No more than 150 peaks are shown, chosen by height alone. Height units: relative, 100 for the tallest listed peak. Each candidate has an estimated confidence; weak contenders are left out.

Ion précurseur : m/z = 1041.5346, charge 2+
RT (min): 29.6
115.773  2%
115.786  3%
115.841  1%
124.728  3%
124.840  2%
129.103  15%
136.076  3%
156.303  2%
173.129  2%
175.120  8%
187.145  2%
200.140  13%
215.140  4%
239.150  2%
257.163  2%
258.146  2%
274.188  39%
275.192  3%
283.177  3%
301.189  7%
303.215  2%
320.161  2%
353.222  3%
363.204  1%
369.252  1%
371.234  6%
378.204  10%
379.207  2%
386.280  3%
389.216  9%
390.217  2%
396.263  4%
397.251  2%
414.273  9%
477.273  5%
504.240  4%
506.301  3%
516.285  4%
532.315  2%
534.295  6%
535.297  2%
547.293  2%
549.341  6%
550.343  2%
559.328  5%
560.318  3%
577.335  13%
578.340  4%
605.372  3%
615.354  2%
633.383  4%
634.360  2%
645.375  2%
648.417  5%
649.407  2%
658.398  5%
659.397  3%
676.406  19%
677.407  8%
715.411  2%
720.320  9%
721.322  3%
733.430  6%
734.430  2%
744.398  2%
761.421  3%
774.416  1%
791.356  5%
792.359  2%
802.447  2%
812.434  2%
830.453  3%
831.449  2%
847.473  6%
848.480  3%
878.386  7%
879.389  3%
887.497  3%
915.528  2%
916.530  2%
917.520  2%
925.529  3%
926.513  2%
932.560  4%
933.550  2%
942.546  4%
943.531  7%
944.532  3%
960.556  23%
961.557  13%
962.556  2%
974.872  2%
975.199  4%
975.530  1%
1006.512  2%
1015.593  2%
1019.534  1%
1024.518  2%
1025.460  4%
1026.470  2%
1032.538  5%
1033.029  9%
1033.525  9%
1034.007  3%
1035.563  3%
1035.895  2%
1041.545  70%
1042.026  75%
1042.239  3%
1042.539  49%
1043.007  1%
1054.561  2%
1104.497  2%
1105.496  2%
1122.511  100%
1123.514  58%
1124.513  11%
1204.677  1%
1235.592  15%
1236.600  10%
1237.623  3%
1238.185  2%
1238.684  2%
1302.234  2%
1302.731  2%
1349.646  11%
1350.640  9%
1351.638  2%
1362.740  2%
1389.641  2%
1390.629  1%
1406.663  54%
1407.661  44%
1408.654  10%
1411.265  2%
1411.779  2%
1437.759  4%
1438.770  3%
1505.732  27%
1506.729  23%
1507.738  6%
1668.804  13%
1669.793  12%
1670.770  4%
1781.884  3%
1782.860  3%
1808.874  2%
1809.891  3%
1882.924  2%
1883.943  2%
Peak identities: 175.120 = y1, 274.188 = y2, 389.216 = y3, 504.240 = y4, 720.320 = y6, 791.356 = y7, 878.386 = y8, 1025.460 = y9, 1122.511 = y10, 1235.592 = y11, 1349.646 = y12, 1406.663 = y13, 1505.732 = y14, 1668.804 = y15, 1781.884 = y16, 1882.924 = y17, 200.140 = b2, 301.189 = b3, 414.273 = b4, 577.335 = b5, 676.406 = b6, 733.430 = b7, 847.473 = b8, 960.556 = b9, 1204.677 = b11, 1362.740 = b13, 1808.874 = b17, 257.163 = y2-17, 1104.497 = y10-18, 1105.496 = y10-17, 1389.641 = y13-17, 283.177 = b3-18, 396.263 = b4-18, 397.251 = b4-17, 559.328 = b5-18, 658.398 = b6-18, 715.411 = b7-18, 942.546 = b9-18, 943.531 = b9-17, 386.280 = a4, 549.341 = a5, 932.560 = a9, 1032.538 = precursor-18^2, 1033.029 = precursor-17^2, 187.145 = internal TL-28, 215.140 = internal TL, 320.161 = internal YVG, 378.204 = internal TLY, 477.273 = internal TLYV, 506.301 = internal KTLY, 136.076 = imm. Y, 275.192 = y2 13C, 379.207 = internal TLY 13C, 390.217 = y3 13C, 550.343 = a5 13C, 578.340 = b5 13C, 659.397 = b6-18 13C, 677.407 = b6 13C, 721.322 = y6 13C, 734.430 = b7 13C, 792.359 = y7 13C, 848.480 = b8 13C, 879.389 = y8 13C, 944.532 = b9-17 13C, 961.557 = b9 13C, 962.556 = b9 13C2, 1026.470 = y9 13C, 1033.525 = precursor-17^2 13C, 1123.514 = y10 13C, 1124.513 = y10 13C2, 1236.600 = y11 13C, 1350.640 = y12 13C, 1351.638 = y12 13C2, 1407.661 = y13 13C, 1408.654 = y13 13C2, 1506.729 = y14 13C, 1507.738 = y14 13C2, 1809.891 = b17 13C, 1883.943 = y17 13C
Call: AKTLYVGNLPFSASEDDVR - confident, 99%
Modifications: none
Molecular formula: C92H144N24O31
Mass error: +5.6 ppm
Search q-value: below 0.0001
Source protein: RNA-binding protein (DVU_2215, Q729Y2)
Residues: 2-20
Measured neutral mass: 2081.055 Da

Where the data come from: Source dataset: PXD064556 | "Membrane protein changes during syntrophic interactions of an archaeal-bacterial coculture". Organisms in this study: Nitratidesulfovibrio vulgaris str. Hildenborough and Methanococcus maripaludis S2. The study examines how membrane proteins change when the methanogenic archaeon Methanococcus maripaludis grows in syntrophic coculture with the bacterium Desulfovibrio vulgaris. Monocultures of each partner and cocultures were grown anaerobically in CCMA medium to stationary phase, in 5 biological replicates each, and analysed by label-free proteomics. Experimental condition: material: whole cells; medium: CCMA medium, anaerobic, 37 °C; time: stationary phase. Enzyme used for proteolysis: trypsin. Instrument: Orbitrap Exploris 480, HCD.